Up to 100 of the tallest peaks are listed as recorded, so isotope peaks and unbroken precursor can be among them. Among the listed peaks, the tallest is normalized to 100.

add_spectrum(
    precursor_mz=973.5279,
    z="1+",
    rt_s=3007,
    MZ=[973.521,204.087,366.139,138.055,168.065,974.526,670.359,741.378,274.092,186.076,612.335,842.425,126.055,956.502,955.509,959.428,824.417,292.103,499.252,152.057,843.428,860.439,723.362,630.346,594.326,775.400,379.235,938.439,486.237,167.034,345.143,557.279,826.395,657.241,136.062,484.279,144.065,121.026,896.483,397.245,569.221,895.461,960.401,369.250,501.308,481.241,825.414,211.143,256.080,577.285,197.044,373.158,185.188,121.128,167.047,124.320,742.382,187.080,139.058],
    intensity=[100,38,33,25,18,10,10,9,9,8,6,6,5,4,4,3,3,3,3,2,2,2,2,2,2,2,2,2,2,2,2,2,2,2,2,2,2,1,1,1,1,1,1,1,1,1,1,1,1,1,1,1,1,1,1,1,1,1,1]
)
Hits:
1. LPSVSQETL (99%)
Formula: C42H72N10O16; Calculated monoisotopic mass: 972.5128 Da; Error: +8.1 ppm; Matched intensity: 46%; Bond coverage: 7 of 8; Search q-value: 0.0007; Measured neutral mass: 972.521 Da
Labelled peaks: 577.285 (y5), 860.439 (y8), 211.143 (b2), 397.245 (b4), 484.279 (b5), 612.335 (b6), 741.378 (b7), 842.425 (b8), 379.235 (b4-H2O), 594.326 (b6-H2O), 723.362 (b7-H2O), 824.417 (b8-H2O), 369.250 (a4), 955.509 (precursor-H2O), 956.502 (precursor-NH3), 973.521 (precursor), 742.382 (b7 isotope), 825.414 (b8-H2O isotope), 843.428 (b8 isotope), 974.526 (precursor isotope)

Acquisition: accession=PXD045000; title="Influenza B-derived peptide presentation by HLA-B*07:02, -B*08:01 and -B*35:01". The material is from Homo sapiens. Sample details: strain: C1R.B*35:01; material: B-lymphoblastoid cells; genotype: transfected with HLA-B*35:01; treatment: uninfected; extract: HLA class I peptides immunopurified with W6/32 antibody; fraction: pool 6. Take into account that no protease digestion was applied to these peptides. Note that the instrument was Q Exactive.